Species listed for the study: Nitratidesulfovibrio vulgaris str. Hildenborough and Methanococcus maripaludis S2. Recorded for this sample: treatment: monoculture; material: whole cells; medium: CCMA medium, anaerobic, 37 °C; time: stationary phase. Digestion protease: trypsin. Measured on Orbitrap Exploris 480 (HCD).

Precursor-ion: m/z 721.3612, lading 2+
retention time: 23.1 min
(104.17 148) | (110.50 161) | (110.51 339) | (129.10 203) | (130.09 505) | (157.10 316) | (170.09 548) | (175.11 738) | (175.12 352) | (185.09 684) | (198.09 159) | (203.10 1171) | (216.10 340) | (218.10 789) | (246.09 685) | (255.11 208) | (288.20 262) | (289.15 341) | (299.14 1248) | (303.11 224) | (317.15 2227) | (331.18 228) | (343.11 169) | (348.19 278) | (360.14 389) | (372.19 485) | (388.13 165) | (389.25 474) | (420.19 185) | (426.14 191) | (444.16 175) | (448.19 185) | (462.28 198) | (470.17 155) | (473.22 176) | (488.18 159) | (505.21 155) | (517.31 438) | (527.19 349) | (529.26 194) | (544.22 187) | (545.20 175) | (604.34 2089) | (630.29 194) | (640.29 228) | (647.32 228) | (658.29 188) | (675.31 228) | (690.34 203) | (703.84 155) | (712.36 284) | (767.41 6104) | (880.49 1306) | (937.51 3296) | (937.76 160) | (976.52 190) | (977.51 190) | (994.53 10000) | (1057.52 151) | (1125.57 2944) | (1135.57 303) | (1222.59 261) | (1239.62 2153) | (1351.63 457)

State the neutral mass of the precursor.
First m/z − 1.00728, then × 2: 1440.708 Da.

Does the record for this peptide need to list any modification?
None.

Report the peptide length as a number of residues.
The peptide has 13 residues.

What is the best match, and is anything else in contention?
TTNMGGIYSQTIR
How sure: 0.99
Alternative assignments: none

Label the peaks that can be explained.
175.12  y1
288.20  y2
389.25  y3
517.31  y4
604.34  y5
767.41  y6
880.49  y7
937.51  y8
994.53  y9
1125.57  y10
1239.62  y11
203.10  b2
317.15  b3
448.19  b4
505.21  b5
675.31  b7
976.52  y9-H2O
977.51  y9-NH3
1222.59  y11-NH3
185.09  b2-H2O
299.14  b3-H2O
488.18  b5-NH3
544.22  b6-H2O
545.20  b6-NH3
658.29  b7-NH3
175.11  a2
289.15  a3
420.19  a4
647.32  a7
712.36  precursor-H2O++
198.09  int TN-H2O
216.10  int TN
218.10  int NM-CO
246.09  int NM
303.11  int NMG
360.14  int NMGG

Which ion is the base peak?
m/z 994.53 is labelled y9, which refers to the last 9 residues (GGIYSQTIR), charge 1+.

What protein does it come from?
Glyceraldehyde-3-phosphate ferredoxin oxidoreductase (MMP0945, Q6LYP3, Methanococcus maripaludis), residues 155 to 167.

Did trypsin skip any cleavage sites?
There are none.

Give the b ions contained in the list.
b2, b3, b4, b5 and b7.